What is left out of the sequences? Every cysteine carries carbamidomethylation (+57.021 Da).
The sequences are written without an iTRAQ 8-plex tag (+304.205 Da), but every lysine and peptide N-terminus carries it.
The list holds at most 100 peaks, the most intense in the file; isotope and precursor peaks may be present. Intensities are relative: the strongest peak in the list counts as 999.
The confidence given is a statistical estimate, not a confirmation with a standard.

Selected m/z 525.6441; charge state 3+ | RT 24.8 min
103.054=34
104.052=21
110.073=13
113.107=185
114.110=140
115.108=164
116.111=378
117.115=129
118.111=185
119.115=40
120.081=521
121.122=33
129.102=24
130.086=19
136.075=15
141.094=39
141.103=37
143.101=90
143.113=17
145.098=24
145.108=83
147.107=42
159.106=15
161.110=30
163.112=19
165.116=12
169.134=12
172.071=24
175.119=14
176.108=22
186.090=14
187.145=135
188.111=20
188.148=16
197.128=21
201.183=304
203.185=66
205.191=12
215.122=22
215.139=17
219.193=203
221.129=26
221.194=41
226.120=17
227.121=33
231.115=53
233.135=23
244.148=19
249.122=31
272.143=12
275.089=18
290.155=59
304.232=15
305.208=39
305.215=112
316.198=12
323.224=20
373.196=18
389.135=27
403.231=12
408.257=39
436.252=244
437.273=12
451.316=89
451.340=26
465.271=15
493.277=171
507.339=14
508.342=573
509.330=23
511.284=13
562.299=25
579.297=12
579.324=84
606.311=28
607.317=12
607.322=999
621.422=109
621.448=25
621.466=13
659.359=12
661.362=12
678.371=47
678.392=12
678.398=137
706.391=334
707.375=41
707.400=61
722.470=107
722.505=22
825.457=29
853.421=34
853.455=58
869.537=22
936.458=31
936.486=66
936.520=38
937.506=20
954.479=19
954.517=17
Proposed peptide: MGNVFTIGK
Posterior probability: 99%
PTMs: only the fixed ones; Elemental formula: C57[13C]14H119N17[15N]2O18S; Monoisotopic mass: 1573.9112 Da; Mass error: -0.4 ppm; Explained intensity: 64%; Backbone bonds with an ion: 8 of 8
What each peak is:
| m/z | ion |
|---|---|
| 607.322 | b3 |
| 508.342 | y2 |
| 116.111 | reporter ion |
| 706.391 | b4 |
| 436.252 | b1 |
| 113.107 | reporter ion |
| 118.111 | reporter ion |
| 493.277 | b2 |
| 115.108 | reporter ion |
| 114.110 | reporter ion |
| 187.145 | int(TI-CO) |
| 117.115 | reporter ion |
| 305.215 | tag ion |
| 621.422 | y3 |
| 722.470 | y4 |
| 451.316 | y1 |
| 579.324 | a3 |
| 936.486 | b6-H2O |
| 707.400 | b4 13C |
| 853.455 | b5 |
| 231.115 | int(FT-H2O) |
| 119.115 | reporter ion |
| 408.257 | a1 |
| 121.122 | reporter ion |
| 249.122 | int(FT) |
| 825.457 | a5 |
| 221.129 | int(FT-CO) |
| 172.071 | int(GN) |
| 869.537 | y5 |
| 104.052 | immonium M |
| 197.128 | int(TI-H2O) |
| 215.139 | int(TI) |
| 954.517 | b6 |
| 188.148 | int(TI-CO) 13C |
| 465.271 | a2 |
| 678.392 | a4 |

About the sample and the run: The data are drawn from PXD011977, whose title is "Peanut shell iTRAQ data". Sample from Arachis hypogaea. Sample conditions: run type: fraction series; material: shell; extract: high-pH reversed-phase peptide fraction; itraq channels: mixed treatment conditions. Proteolysis: trypsin. Which instrument? TripleTOF 5600.